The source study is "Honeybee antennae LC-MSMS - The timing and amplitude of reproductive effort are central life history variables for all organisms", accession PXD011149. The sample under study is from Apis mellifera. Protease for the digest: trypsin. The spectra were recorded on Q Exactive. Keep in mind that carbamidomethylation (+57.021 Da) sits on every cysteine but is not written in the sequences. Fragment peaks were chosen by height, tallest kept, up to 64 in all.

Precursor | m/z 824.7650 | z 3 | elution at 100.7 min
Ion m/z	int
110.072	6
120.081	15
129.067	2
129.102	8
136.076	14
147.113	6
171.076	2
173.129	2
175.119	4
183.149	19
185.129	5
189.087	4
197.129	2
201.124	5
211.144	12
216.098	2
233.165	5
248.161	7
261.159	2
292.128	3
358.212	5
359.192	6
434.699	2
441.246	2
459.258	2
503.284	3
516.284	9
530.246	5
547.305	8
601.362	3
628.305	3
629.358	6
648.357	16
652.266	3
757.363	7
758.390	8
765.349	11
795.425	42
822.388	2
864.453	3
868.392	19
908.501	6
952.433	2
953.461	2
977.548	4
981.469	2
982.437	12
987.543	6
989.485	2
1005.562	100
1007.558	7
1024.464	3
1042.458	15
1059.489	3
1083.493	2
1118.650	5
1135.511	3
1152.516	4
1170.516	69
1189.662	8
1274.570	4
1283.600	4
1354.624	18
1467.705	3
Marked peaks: 147.113: y1, 248.161: y2, 547.305: y5, 648.357: y6, 795.425: y7, 908.501: y8, 1005.562: y9, 503.284: y9²⁺, 1118.650: y10, 1189.662: y11, 189.087: b2, 652.266: b6, 765.349: b7, 1042.458: b10, 1170.516: b11, 1283.600: b12, 1354.624: b13, 1467.705: b14, 129.102: y1-H2O, 359.192: y3-H2O, 987.543: y9-H2O, 171.076: b2-H2O, 1024.464: b10-H2O, 1152.516: b11-H2O, 183.149: int(LP-CO), 185.129: int(IA), 211.144: int(LP), 216.098: int(TN), 233.165: int(IF-CO), 261.159: int(IF), 292.128: int(YQ), 358.212: int(PIF), 459.258: int(PIFT), 516.284: int(PIFTG), 110.072: Imm-H, 120.081: Imm-F, 136.076: Imm-Y
Leading candidate: STNPDHIGGYQIALPIFTGIETK, probability 99%
Precursor mass error: +1.4 ppm
Intensity explained: 79%
Source protein: Calcium-binding mitochondrial carrier protein Aralar1 isoform X1 (LOC408967, A0A7M7IRS6)
Location: 693-715
Taxon: Apis mellifera
Observed mass: 2471.273 Da
Residues whose order the peaks leave open: S1-T2, N3-H6, G8-Y10, G19-E21